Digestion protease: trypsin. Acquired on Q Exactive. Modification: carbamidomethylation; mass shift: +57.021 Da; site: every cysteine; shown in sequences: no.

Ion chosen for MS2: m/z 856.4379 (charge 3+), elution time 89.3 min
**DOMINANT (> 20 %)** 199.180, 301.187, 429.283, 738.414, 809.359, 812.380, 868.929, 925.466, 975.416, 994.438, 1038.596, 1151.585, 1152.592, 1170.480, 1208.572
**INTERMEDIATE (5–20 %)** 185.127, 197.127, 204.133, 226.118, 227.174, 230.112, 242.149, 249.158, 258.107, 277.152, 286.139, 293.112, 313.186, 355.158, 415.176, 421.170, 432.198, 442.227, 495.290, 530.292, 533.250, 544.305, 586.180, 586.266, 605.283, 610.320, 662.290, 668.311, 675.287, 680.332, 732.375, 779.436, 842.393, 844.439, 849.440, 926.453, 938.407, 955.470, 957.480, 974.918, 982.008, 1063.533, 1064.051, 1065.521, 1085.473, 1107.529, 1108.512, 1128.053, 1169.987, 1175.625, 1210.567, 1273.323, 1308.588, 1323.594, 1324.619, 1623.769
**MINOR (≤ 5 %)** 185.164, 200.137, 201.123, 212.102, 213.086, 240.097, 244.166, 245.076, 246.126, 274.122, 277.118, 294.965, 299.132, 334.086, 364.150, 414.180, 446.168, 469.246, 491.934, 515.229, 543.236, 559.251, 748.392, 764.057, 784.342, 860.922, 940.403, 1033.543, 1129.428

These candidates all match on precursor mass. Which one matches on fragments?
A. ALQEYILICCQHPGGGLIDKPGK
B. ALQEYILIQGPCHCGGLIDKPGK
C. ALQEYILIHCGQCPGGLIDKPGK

(A)
Count of matched b and y ions: 18 for A, 16 for B and 16 for C.

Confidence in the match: very high
Peak assignments:
ion	m/z
b2	185.127
y2	204.133
internal-PGG	212.102
y3	301.187
b3	313.186
internal-QEY	421.170
y4	429.283
b4	442.227
internal-PGGGLI	495.290
y5	544.305
internal-CCQH	586.180
b5	605.283
y14 2+	732.375
y15 2+	812.380
b14 2+	842.393
y16 2+	868.929
y17 2+	925.466
y18 2+	982.008
y11	1038.596
y19 2+	1063.533
y20 2+	1128.053
y12	1175.625
y15	1623.769